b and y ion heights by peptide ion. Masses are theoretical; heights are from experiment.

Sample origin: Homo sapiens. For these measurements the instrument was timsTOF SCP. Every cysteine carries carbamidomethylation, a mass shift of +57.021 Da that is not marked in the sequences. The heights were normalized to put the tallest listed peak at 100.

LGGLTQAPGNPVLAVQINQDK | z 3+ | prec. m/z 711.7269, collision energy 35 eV
228.134	85	b3
262.140	77	y2
390.198	67	y3
422.730	100	y7²⁺
442.266	39	b5
504.241	69	y4
570.325	62	b6
612.851	77	y11²⁺
617.325	54	y5
641.362	57	b7
738.414	40	b8
745.384	57	y6
782.428	44	y15²⁺
795.436	15	b9
844.452	39	y7
846.457	45	y16²⁺
909.479	89	b10
915.489	45	y8
1028.573	63	y9
1127.642	17	y10
1224.695	18	y11

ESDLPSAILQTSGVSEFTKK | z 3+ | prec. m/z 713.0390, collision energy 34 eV
332.109	43	b3
370.203	41	y6²⁺
376.255	29	y3
419.737	45	y7²⁺
445.193	39	b4
523.324	25	y4
542.288	34	y10²⁺
606.317	53	y11²⁺
652.366	24	y5
662.859	30	y12²⁺
700.315	19	b7
719.401	43	y13²⁺
739.398	33	y6
754.920	24	y14²⁺
798.436	40	y15²⁺
813.399	30	b8
838.467	41	y7
846.962	100	y16²⁺
895.488	22	y8
926.483	17	b9
961.017	16	y18²⁺
982.520	29	y9
1004.534	34	y19²⁺
1083.568	14	y10
1211.627	26	y11
1324.711	35	y12

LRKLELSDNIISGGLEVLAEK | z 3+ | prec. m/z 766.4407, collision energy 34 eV
347.193	18	y3
377.253	22	b6²⁺
460.277	22	y4
478.282	32	b8²⁺
501.777	22	y10²⁺
511.371	19	b4
535.304	23	b9²⁺
558.319	21	y11²⁺
559.345	25	y5
591.846	100	b10²⁺
614.861	23	y12²⁺
640.414	22	b5
648.388	61	b11²⁺
671.882	18	y13²⁺
688.388	14	y6
691.904	18	b12²⁺
720.414	28	b13²⁺
753.498	15	b6
772.912	15	y15²⁺
801.472	12	y7
805.467	15	b15²⁺
829.454	22	y16²⁺
840.530	14	b7
858.493	5	y8
869.989	17	b16²⁺
915.515	20	y9
919.523	14	b17²⁺
955.557	14	b8
976.065	31	b18²⁺
1002.547	41	y10
1011.583	6	b19²⁺
1069.600	14	b9
1115.631	11	y11
1182.684	16	b10
1228.715	9	y12

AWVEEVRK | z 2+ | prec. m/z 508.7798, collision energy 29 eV
258.124	35	b2
303.214	19	y2
357.192	25	b3
402.282	70	y3
486.235	18	b4
531.325	33	y4
660.367	100	y5
759.436	69	y6
870.447	18	b7
945.515	21	y7

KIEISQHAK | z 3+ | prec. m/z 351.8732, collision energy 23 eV
242.186	52	b2
355.209	42	y3
371.229	56	b3
406.717	58	y7²⁺
418.735	100	b7²⁺
483.267	92	y4
570.299	40	y5
683.383	52	y6
812.426	31	y7
925.510	5	y8

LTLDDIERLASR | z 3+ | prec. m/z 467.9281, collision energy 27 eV
215.139	8	b2
422.754	52	y7²⁺
446.272	33	y4
480.267	47	y8²⁺
537.781	77	y9²⁺
558.277	36	b5
594.323	100	y10²⁺
602.373	26	y5
644.846	44	y11²⁺
1074.554	27	y9

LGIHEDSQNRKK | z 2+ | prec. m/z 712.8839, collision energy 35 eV
421.256	41	b4
431.309	75	y3
545.352	45	y4
550.298	80	b5
665.325	62	b6
760.442	52	y6
875.469	100	y7
880.416	46	b8
1004.512	52	y8
1150.560	8	b10